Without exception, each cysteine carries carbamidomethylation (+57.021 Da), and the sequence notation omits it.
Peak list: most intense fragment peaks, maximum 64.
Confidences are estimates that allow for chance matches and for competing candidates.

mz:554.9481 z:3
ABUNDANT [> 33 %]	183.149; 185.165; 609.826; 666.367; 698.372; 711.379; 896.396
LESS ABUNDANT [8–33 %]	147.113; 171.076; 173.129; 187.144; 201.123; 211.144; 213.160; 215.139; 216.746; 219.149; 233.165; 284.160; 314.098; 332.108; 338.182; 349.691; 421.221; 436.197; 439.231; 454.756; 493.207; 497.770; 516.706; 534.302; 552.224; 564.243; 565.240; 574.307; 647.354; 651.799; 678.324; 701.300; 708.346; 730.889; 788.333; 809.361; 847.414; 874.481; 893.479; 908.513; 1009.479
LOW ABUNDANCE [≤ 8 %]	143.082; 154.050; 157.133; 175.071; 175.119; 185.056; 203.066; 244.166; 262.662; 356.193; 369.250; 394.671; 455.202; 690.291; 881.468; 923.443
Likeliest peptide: DSEIASTRDELLSAR
Reliability: 90%
Backbone bonds with an ion: 5 of 14; Residues the ladder does not order: D1-S2, S6-A14
Peaks accounted for:
175.071 a2
175.119 y1
185.056 b2-18
203.066 b2
314.098 b3-18
332.108 b3
574.307 y10^2
609.826 y11^2
666.367 y12^2
730.889 y13^2

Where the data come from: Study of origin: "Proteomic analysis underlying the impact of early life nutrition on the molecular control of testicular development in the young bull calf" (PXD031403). Sampled organism(s): Bos taurus. Digestion: trypsin. The peptide ions were fragmented by HCD; the mass spectrometer was Q Exactive.